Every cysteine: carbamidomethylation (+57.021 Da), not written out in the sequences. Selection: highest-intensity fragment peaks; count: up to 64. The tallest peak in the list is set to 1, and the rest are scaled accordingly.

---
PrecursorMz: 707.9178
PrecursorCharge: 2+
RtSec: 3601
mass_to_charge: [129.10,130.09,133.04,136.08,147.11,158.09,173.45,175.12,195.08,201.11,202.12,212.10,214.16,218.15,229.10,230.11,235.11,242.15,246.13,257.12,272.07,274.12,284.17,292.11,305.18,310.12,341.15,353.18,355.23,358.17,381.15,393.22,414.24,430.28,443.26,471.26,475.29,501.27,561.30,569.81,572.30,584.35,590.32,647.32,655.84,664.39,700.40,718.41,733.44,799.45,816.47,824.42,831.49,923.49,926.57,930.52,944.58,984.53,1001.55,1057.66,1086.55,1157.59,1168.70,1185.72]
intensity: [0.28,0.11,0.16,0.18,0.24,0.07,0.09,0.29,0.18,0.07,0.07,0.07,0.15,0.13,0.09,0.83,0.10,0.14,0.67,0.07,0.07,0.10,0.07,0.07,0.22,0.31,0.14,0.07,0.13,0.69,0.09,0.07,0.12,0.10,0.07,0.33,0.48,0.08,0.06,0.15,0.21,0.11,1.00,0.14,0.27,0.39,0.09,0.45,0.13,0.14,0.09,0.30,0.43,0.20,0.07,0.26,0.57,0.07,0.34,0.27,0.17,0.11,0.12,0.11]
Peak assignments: 129.10 [y1-H2O], 130.09 [y1-NH3], 147.11 [y1], 202.12 [a2], 212.10 [b2-H2O], 214.16 [int QI-CO], 218.15 [y2], 230.11 [b2], 242.15 [int QI], 257.12 [int QQ], 305.18 [y3], 341.15 [b3-NH3], 355.23 [int QII], 358.17 [b3], 414.24 [int IKN(deam)G], 443.26 [a4], 471.26 [b4], 475.29 [y5], 572.30 [y6-H2O], 590.32 [y6], 700.40 [y7-H2O], 718.41 [y7], 831.49 [y8], 926.57 [y9-H2O], 944.58 [y9], 1057.66 [y10], 1168.70 [y11-NH3], 1185.72 [y11]
Peptide call: TQQIIIKN(deam)GLSAK (prob. 99%)
Matched intensity: 56% | Backbone bonds with an ion: 10 of 12 | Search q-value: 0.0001 | Organism: Fusobacterium nucleatum | Residues whose order the peaks leave open: T1-Q2, G9-L10

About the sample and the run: Derived from Fusobacterium nucleatum subsp. nucleatum ATCC 23726. Conditions of this sample: strain: ATCC 23726; material: cells; genome: NZ_CP028109.1. Proteins were subjected to digestion with trypsin. MS/MS on Orbitrap Fusion, fragmentation by HCD.